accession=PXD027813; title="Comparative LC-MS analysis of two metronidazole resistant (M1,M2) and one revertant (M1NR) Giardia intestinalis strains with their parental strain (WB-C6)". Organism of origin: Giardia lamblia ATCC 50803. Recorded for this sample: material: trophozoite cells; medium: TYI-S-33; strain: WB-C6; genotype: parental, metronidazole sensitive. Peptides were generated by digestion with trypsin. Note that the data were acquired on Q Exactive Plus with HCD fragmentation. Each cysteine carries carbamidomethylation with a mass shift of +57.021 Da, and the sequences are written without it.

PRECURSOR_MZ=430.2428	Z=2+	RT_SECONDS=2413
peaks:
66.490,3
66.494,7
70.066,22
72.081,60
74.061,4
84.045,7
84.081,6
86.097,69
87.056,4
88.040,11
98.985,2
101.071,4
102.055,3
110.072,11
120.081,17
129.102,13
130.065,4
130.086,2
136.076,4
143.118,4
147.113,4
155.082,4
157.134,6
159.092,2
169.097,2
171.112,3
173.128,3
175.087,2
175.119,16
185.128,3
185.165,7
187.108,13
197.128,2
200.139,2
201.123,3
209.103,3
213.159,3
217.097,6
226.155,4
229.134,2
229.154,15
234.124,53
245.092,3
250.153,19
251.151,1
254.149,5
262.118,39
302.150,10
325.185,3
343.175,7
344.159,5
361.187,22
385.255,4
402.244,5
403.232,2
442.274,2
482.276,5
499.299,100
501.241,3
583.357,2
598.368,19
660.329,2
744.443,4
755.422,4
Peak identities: 499.299 = y5, 72.081 = immonium V, 234.124 = a2, 262.118 = b2, 70.066 = immonium P, 361.187 = b3, 598.368 = y6, 250.153 = y5^2, 120.081 = immonium F, 175.119 = y1, 343.175 = b3-H2O, 344.159 = b3-NH3, 254.149 = int. VPG, 402.244 = y4, 482.276 = y5-NH3, 143.118 = int. VA-CO, 87.056 = a1, 155.082 = int. PG, 171.112 = int. VA, 245.092 = b2-NH3, 325.185 = int. PGVA, 197.128 = int. VP
Sequence: NFVPGVAR - 0.90
Elemental formula: C39H62N12O10
Theoretical neutral mass: 858.4712 Da
Matched intensity: 61%
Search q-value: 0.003
From protein: FYVE zinc finger domain-containing protein (GL50803_0016653, A8BDZ8)
Location: 479-486
Organism: Giardia intestinalis
Neutral mass: 858.471 Da
Order taken from the database: N1-F2, G5-A7